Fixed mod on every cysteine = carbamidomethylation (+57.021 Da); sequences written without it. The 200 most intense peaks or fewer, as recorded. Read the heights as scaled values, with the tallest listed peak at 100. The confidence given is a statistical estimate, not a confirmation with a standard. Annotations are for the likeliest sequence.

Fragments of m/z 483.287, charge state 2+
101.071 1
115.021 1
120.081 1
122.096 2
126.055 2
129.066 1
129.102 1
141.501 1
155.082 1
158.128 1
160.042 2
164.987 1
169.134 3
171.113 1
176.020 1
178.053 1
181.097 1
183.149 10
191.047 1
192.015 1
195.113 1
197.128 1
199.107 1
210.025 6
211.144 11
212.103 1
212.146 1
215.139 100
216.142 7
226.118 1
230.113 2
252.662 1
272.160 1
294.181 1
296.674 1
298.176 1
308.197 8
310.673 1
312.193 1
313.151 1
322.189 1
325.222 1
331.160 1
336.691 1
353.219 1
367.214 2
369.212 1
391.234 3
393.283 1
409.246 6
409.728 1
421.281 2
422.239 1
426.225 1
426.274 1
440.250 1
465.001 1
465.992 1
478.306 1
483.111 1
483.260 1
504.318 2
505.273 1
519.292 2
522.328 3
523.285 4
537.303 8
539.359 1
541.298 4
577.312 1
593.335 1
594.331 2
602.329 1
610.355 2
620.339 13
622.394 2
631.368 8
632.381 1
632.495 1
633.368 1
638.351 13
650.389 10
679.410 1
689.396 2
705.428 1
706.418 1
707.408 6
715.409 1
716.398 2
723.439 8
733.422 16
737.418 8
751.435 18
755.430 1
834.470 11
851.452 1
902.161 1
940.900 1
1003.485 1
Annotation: imm. Q at 101.071, internal-PG at 155.082, internal-LP-CO at 183.149, y2-H2O at 197.128, internal-LP at 211.144, internal-LP isotope at 212.146, y2 at 215.139, y2 isotope at 216.142, y3 at 272.160, y4 at 369.212, y7-NH3 at 706.418, y7 at 723.439, b7-H2O at 733.422, b7 at 751.435
Rank 1: EIQILPGPV
Match confidence: more likely than not, 80%

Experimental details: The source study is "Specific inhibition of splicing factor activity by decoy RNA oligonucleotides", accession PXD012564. Sampled organism(s): Homo sapiens. Recorded for this sample: strain: HEK293; material: nuclear extract; extract: biotinylated RNA oligonucleotide pull-down. The digestion used trypsin. Instrument for these spectra: Q Exactive. The software merged each recognised isotope cluster into one peak at charge 1.